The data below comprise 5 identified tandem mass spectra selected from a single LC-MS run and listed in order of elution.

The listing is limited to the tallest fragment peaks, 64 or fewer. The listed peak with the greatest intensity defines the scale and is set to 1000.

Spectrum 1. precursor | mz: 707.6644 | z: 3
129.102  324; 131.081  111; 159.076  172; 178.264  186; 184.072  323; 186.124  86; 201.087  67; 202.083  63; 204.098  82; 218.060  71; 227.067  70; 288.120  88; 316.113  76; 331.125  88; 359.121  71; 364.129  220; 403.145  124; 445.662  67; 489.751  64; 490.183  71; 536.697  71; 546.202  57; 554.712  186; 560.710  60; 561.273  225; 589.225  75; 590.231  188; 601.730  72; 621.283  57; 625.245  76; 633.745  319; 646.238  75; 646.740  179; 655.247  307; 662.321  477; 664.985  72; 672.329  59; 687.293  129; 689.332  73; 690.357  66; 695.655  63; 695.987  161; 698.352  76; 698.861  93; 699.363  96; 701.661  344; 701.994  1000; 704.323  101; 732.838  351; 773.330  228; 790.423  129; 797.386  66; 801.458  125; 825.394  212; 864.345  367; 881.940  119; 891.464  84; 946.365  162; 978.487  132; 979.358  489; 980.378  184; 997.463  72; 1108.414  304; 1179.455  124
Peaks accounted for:
701.994: parent-NH3(3+)
662.321: y7
732.838: y15(2+)
701.661: parent-H2O(3+)
561.273: y6
825.394: y17(2+)
978.487: y10
790.423: y8
881.940: y18(2+)
704.323: y14(2+)
331.125: a3
891.464: y9
359.121: b3
227.067: b2-NH3
489.751: y10(2+)
Sequences that fit: {"QDDLGKGGNEESTKTGNAGSR": "good"}

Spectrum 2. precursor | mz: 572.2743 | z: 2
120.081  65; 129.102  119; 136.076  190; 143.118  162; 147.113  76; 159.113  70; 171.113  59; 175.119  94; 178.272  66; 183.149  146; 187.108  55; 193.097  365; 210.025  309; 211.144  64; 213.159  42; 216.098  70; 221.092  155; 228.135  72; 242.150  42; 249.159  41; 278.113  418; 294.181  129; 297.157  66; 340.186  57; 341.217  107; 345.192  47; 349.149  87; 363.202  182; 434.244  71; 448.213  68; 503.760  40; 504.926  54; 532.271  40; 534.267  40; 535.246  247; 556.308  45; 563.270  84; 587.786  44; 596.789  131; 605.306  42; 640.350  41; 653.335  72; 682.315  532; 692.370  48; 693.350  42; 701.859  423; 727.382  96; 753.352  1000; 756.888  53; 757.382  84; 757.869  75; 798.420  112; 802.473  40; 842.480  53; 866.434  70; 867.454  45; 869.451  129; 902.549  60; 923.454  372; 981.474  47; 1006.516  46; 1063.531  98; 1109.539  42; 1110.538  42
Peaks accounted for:
753.352: y7
682.315: y6
278.113: b3
923.454: y9
193.097: a2
535.246: y5
136.076: imm Y
143.118: GI-CO internal
221.092: b2
175.119: y1
563.270: parent-H2O(2+)
866.434: y8
448.213: y4
120.081: imm F
171.113: GI internal
242.150: GIA internal
Sequences that fit: {"GYGIAFSSGER": "firm"}

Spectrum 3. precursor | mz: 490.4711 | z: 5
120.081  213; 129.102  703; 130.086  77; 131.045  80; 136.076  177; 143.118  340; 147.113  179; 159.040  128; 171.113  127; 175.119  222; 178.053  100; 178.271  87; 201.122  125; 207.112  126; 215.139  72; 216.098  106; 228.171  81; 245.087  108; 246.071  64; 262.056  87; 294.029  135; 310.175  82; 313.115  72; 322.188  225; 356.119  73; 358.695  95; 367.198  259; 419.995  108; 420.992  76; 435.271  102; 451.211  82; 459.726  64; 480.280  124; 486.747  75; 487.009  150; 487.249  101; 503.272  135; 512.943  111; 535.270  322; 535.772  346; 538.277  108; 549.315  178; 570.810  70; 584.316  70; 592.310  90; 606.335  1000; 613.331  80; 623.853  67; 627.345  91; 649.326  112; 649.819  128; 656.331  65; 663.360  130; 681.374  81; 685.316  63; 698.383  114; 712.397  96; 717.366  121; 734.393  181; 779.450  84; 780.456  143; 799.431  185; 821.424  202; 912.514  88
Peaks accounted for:
129.102: y1-H2O
367.198: y3
120.081: imm F
799.431: y7
147.113: y1
136.076: imm Y
480.280: y4
698.383: y6
512.943: b14(3+)
538.277: b10(2+)
627.345: y5
912.514: y8
310.175: y2
228.171: b2
130.086: y1-NH3
584.316: b16(3+)
Sequences that fit: {"VKSFPKDDASKPVHLTAFLGYK": "good"}

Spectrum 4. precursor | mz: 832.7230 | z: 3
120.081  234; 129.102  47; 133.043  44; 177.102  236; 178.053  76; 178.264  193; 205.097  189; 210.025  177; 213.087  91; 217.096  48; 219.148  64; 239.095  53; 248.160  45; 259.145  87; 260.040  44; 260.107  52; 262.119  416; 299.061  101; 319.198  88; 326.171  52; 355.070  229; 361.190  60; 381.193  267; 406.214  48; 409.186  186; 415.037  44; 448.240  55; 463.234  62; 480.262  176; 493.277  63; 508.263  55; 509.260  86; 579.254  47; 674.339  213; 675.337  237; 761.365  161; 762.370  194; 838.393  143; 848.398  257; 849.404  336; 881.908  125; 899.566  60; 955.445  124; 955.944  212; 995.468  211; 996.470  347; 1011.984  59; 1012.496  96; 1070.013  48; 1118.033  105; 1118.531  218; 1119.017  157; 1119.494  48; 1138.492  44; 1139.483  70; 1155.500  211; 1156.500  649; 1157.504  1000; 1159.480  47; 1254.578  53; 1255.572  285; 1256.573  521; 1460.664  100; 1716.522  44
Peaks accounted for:
262.119: b2
120.081: imm F
1118.531: y19(2+) iso1
955.944: y16(2+) iso1
761.365: y12(2+)
838.393: y14(2+)
881.908: y15(2+)
955.445: y16(2+)
1118.033: y19(2+)
1011.984: y17(2+)
1119.494: y9
133.043: imm C(cam)
Sequences that fit: {"FNPDIFSPGVRFPESC[Carbamidomethyl]QDEVR": "good"}
Apparently also in the isolation window: GFGFVC[Carbamidomethyl]FSSPEEATK, charge 2, m/z 831.87; its peaks: b2 205.097, y2 248.160, y3 319.198, b4 409.186, y4 448.240, y6 674.339, y8 848.398, y9 995.468, y10 1155.500

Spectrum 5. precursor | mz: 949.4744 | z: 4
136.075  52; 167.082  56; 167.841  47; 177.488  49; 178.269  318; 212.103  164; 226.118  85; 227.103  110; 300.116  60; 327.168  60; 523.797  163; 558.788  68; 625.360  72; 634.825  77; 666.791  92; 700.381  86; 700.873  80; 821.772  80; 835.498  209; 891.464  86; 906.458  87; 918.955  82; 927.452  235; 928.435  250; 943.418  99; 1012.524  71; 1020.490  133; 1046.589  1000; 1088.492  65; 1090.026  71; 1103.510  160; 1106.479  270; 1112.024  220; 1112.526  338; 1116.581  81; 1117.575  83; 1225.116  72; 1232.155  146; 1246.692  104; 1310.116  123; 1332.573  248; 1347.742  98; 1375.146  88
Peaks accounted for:
1046.589: y9
1112.526: b20(2+) iso1
1106.479: b9
1332.573: b11
1112.024: b20(2+)
835.498: y7
212.103: PN internal
523.797: y9(2+)
1103.510: b20-NH3(2+)
1232.155: y23(2+)
1310.116: b24-NH3(2+)
227.103: PE internal
1246.692: y11
943.418: b8
1347.742: y12
666.791: b11(2+)
1375.146: b25(2+)
226.118: PQ internal
821.772: y23(3+)
625.360: y5
327.168: PQT internal
300.116: b3
136.075: imm Y
Sequences that fit: {"PDSWDKDVYPEPPSRTPAPSPQTSLPNPITYLTK": "good"}

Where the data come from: The sample derives from Mus musculus. The sample was digested using trypsin. Setup: Orbitrap Fusion Lumos, HCD.